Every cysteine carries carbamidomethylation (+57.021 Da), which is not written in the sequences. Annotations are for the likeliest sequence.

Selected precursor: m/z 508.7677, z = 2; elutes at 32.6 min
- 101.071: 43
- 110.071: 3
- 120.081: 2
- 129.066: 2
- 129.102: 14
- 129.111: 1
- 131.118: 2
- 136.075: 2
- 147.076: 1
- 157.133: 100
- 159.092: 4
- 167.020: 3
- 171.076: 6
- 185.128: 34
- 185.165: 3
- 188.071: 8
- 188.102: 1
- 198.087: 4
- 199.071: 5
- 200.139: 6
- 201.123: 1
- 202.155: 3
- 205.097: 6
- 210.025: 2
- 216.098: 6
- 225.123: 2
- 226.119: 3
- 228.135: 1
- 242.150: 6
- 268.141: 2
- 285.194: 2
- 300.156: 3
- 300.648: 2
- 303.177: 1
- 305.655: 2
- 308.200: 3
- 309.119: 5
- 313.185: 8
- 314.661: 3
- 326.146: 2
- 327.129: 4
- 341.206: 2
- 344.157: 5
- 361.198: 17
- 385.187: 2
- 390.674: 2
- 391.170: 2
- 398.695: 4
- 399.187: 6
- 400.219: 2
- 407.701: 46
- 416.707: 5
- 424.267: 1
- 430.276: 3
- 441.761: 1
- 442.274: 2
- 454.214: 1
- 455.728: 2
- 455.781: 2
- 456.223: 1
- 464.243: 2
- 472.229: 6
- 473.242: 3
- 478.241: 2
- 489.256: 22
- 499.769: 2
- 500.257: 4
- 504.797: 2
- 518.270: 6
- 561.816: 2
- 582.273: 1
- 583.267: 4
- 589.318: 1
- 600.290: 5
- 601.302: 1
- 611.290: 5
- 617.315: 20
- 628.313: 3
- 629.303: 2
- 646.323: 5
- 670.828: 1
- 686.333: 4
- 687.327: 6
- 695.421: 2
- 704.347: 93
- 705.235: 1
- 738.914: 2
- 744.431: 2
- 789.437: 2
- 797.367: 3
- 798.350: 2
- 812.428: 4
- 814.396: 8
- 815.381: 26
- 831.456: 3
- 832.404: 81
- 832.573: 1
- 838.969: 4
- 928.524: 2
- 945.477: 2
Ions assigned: imm. Q = 101.07; a2 = 157.13; imm. W = 159.09; b2 = 185.13; int QS-CO = 188.10; int QS-H2O = 198.09; y1 = 205.10; int QS = 216.10; int LQ = 242.15; a3 = 285.19; y4-NH3(2+) = 300.65; b3 = 313.19; int QSQ-H2O = 326.15; int QSQ = 344.16; y2 = 361.20; b4 = 400.22; y6-H2O(2+) = 407.70; y6(2+) = 416.71; y7-H2O(2+) = 464.24; y3-NH3 = 472.23; y3 = 489.26; precursor-NH3(2+) = 500.26; y4-NH3 = 600.29; y4 = 617.32; y5-H2O = 686.33; y5-NH3 = 687.33; y5 = 704.35; y6-H2O = 814.40; y6-NH3 = 815.38; y6 = 832.40
Peptide: ALQSQQRW
Confidence: firm, 99%
Could also be: none
PTMs: none | Mass error: +0.9 ppm | Explained intensity: 74% | Bond coverage: 6 of 7 | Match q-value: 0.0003 | Organism: Homo sapiens | Measured neutral mass: 1015.521 Da | Order taken from the database: A1-L2

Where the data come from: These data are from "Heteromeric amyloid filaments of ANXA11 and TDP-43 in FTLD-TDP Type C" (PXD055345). Sample source (organism): Homo sapiens. Sarkosyl-insoluble filaments, HFIP disassembly, urea, reduction/alkylation, chymotrypsin digestion, STAGE-tip fractionation (5-60% MeCN), nanoLC C18, Q Exactive Plus, DDA top15. Sample conditions: material: prefrontal cortex, sarkosyl-insoluble filament extract; clinical group: FTLD-TDP type C; extract: sarkosyl-insoluble, chymotrypsin digest; fraction: 2. Proteins were subjected to digestion with chymotrypsin. MS2 spectra: HCD, acquired on Q Exactive Plus.